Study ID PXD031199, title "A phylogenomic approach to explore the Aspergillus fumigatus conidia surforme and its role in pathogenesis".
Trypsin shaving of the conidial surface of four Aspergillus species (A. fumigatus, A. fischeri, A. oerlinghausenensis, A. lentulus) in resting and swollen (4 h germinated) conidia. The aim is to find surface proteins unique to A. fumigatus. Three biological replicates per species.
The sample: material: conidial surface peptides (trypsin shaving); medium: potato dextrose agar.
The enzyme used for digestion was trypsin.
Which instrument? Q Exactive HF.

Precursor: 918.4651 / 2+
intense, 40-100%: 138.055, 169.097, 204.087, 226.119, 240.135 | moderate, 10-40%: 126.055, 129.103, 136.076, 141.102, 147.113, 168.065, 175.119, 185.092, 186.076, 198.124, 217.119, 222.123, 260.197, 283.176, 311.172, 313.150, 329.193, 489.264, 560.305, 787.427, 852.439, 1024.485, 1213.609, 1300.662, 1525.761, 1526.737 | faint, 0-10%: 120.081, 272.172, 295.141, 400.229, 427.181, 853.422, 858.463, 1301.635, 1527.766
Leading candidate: APAAPQSPEEANLANDLK [probable]
Modified residues: none; Molecular formula: C78H126N22O29; Share of listed intensity explained: 60%; Cleavage: one end was not made by the enzyme; Residues the ladder does not order: A1-P2, P5-S7, P8-E10, N12-L13, N15-D16
Ion assignments: [(147.113, "y_1"), (260.197, "y_2"), (489.264, "y_4"), (560.305, "y_5"), (787.427, "y_7"), (858.463, "y_8"), (1213.609, "y_11"), (1525.761, "y_14"), (169.097, "b_2"), (240.135, "b_3"), (311.172, "b_4"), (129.103, "y_1-H2O"), (222.123, "b_3-H2O"), (141.102, "a_2"), (283.176, "a_4"), (185.092, "int. SP"), (198.124, "int. PQ-CO"), (226.119, "int. PQ"), (295.141, "int. PQS-H2O"), (313.150, "int. PQS"), (427.181, "int. PEEA")]